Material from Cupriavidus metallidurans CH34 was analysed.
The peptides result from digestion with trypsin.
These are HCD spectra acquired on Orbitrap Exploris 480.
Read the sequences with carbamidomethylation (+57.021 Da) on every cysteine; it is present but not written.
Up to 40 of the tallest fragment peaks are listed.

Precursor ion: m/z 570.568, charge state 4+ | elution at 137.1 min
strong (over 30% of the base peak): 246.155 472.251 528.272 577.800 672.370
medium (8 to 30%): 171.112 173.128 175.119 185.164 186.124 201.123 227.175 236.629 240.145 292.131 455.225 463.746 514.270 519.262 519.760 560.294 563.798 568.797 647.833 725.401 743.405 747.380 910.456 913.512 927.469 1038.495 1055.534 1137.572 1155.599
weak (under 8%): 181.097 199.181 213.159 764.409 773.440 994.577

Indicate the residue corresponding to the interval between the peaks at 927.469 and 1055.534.
Gap: 128.065 | Match: glutamine (Q) | Residue mass: 128.059

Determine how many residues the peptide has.
Peptide length = 21 residues.

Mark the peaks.
175.12 [y1 +R], 246.16 [y2 +A], 472.25 [y4 +PE], 236.63 [y4^2+], 672.37 [y6 +TV], 743.41 [y7 +A], 913.51 [y9 +GL], 764.41 [b7], 927.47 [b8 +Y], 1055.53 [b9 +Q], 528.27 [b9^2+], 577.80 [b10^2+ +V], 455.23 [y4-NH3], 725.40 [y7-H2O], 994.58 [y10-H2O], 560.29 [b5-H2O], 747.38 [b7-NH3], 910.46 [b8-NH3], 1038.50 [b9-NH3], 519.26 [b9-H2O^2+], 519.76 [b9-NH3^2+], 1137.57 [b10-NH3], 568.80 [b10-H2O^2+], 171.11 [internal GL], 173.13 [internal TV-CO], 185.16 [internal VL-CO], 201.12 [internal TV], 213.16 [internal VL], 292.13 [internal YQ]

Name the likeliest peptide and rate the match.
QALQHSVYQVLVGLATVPEAR
Est. probability: 0.99

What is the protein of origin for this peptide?
ATPase involved in chromosome partitioning (parA, Q1LHK0), residues 54 to 74.

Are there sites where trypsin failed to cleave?
Count: 0.